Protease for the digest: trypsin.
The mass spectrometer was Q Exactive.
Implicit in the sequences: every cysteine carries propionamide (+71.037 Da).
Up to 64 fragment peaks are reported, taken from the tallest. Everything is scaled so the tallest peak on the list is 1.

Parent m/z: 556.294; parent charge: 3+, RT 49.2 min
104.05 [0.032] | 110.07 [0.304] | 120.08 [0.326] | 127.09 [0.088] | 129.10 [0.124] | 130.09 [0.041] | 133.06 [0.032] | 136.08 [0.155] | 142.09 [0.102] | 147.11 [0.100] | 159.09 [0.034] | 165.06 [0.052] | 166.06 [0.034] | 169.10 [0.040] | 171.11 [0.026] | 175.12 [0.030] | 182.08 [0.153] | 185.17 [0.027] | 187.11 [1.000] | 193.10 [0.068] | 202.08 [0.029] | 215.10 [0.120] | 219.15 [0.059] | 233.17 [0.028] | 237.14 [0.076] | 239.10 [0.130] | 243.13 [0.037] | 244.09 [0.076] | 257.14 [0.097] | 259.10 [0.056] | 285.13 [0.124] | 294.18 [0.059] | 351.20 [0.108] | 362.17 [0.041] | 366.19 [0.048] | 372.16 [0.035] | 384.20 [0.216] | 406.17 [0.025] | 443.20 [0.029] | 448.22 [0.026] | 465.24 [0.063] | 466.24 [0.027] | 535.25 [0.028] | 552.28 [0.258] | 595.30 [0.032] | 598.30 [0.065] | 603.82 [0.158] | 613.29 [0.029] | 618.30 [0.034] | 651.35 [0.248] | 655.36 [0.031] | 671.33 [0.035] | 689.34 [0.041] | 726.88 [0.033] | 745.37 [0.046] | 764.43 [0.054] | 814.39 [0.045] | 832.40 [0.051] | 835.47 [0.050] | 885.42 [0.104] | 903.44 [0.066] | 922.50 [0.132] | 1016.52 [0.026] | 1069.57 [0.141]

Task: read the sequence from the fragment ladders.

With a charge of 3+, the precursor at m/z 556.294 amounts to 1665.860 Da as a neutral molecule.

With water plus a proton (19.018) as the starting point, the y ladder from the C-terminus reads:
y1 147.11: +128.09 = K
y2 294.18: +147.07 = F
y3 351.20: +57.02 = G
y4 465.24: +114.04 = N
y5 552.28: +87.04 = S
y6 651.35: +99.07 = V
y7 764.43: +113.08 = L/I
y8 835.47: +71.04 = A
y9 922.50: +87.03 = S
y10 1069.57: +147.07 = F
What remains between the final y ion and the whole peptide (MH+)? 597.30 = a gap that this step does not resolve

Take a proton (1.007) as the start and read the b series from the N-terminus:
b2 215.10: +214.09 = a gap that fits D + V (order open)
b3 362.17: +147.07 = F
b5 598.30: +236.13 = a gap that fits H + V (order open)
b6 745.37: +147.07 = F
b7 832.40: +87.03 = S
b8 903.44: +71.04 = A
b9 1016.52: +113.08 = L/I

Together the steps give (214.09 Da)F(236.13 Da)FSALVSNGFK, with each open stretch written as its mass. Read L as L or I.

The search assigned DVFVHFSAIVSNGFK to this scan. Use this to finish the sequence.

- DV: calculated 214.095, observed 214.09
- VH: calculated 236.127, observed 236.13
Whole peptide: calculated 1665.851 Da, measured 1665.860.

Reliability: secure
What each peak is: a2 = 187.11, immonium F = 120.08, immonium H = 110.07, y5 = 552.28, y6 = 651.35, int. FVH = 384.20, y11^2+ = 603.82, y10 = 1069.57, y9 = 922.50, int. HF = 285.13, y1-H2O = 129.10, b2 = 215.10, y3 = 351.20, b8-H2O = 885.42, y1 = 147.11, int. HF-CO = 257.14, int. VH = 237.14, b8 = 903.44, b5 = 598.30, y4 = 465.24, y2 = 294.18, int. SNG = 259.10, y7 = 764.43, b7 = 832.40, y8 = 835.47, b6 = 745.37, b7-H2O = 814.39, b3 = 362.17, y1-NH3 = 130.09, int. HFS = 372.16, y13^2+ = 726.88, y11-NH3^2+ = 595.30, int. SN = 202.08, int. HFSA = 443.20, y5-NH3 = 535.25, b9 = 1016.52, y4-NH3 = 448.22, int. SNGF = 406.17